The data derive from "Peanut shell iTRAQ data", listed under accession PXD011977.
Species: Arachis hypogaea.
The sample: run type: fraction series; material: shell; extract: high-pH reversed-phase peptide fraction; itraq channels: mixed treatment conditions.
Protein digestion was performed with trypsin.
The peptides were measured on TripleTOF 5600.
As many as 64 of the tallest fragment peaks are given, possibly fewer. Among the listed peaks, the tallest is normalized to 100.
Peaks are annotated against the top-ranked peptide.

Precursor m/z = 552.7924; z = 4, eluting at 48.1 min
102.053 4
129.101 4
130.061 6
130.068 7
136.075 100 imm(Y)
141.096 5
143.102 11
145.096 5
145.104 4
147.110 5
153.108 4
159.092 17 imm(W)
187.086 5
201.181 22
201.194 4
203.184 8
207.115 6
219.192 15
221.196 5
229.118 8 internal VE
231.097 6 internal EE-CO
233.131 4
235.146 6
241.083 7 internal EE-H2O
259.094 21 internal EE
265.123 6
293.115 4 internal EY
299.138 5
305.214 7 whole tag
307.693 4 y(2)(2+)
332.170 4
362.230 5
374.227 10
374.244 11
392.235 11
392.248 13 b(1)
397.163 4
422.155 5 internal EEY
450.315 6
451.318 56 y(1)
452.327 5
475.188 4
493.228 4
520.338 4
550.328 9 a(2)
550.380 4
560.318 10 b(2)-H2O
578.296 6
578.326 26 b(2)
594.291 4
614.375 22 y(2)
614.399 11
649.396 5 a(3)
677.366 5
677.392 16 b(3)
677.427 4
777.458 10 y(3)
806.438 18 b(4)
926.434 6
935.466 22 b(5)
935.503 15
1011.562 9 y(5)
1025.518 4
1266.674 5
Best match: (+304.21)-SWVEEYVSFYYK(+304.21)
Posterior probability: 99%
PTMs: an iTRAQ 8-plex tag on the N-terminus and an iTRAQ 8-plex tag on K12 | Error: +0.2 ppm | Intensity explained: 59% | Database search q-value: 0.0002 | Residues the ladder does not order: Y6-V7, S8-F9